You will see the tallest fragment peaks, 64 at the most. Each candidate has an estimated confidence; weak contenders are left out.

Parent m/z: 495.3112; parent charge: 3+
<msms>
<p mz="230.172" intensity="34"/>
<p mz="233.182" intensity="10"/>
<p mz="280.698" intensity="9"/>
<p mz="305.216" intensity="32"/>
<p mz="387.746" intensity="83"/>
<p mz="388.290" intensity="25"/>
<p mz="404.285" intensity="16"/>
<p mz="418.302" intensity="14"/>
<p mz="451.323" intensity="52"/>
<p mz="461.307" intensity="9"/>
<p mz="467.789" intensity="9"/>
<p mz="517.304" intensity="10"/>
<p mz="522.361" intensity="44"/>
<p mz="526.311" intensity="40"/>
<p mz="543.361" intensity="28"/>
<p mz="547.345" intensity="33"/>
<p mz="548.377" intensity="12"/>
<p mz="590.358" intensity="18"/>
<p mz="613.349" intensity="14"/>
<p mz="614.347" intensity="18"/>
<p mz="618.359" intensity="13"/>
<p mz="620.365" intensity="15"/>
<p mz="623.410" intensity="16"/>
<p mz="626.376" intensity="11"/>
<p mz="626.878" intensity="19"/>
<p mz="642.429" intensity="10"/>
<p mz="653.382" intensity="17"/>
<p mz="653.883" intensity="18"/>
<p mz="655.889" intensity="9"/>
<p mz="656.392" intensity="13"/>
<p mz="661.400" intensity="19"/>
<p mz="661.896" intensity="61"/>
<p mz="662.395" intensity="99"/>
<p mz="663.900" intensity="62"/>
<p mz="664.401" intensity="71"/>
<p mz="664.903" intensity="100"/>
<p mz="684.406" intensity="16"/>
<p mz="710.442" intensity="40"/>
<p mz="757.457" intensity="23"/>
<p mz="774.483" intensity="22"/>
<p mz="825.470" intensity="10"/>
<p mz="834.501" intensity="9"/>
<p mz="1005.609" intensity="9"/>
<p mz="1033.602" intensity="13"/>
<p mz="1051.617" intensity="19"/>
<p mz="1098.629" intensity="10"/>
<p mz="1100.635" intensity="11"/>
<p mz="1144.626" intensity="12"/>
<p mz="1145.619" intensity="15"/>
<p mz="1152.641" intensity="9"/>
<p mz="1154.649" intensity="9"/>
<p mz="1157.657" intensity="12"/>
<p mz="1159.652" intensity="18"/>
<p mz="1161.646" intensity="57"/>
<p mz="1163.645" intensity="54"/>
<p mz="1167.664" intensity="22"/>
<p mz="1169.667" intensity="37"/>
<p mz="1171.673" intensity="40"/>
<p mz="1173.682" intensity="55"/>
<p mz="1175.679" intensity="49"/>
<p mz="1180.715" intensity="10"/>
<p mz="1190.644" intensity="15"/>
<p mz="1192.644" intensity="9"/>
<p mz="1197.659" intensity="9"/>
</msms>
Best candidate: [TMTpro]-VRVDSTAK[TMTpro]
Est. probability: 99%
Molecular formula: C52[13C]14H116N14[15N]4O19
Calculated mass: 1482.9015 Da
Matched intensity: 25%
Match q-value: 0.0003
Organism: Mus musculus
Precursor neutral mass: 1482.912 Da
Residues whose order the peaks leave open: none
Assignments: 451.323 [y1] | 522.361 [y2] | 623.410 [y3] | 710.442 [y4] | 825.470 [y5] | 404.285 [b1] | 280.698 [b2 2+] | 774.483 [b4] | 387.746 [b4 2+] | 1033.602 [b7] | 517.304 [b7 2+] | 543.361 [b2-NH3] | 642.429 [b3-NH3] | 757.457 [b4-NH3] | 1005.609 [a7] | 305.216 [intact tag]

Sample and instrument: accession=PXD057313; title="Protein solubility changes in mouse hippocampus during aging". Species: Mus musculus. Recorded for this sample: run type: fraction series; material: hippocampus; fraction: 1. The digestion used trypsin. Spectra were acquired by HCD fragmentation; the instrument was Orbitrap Exploris 480.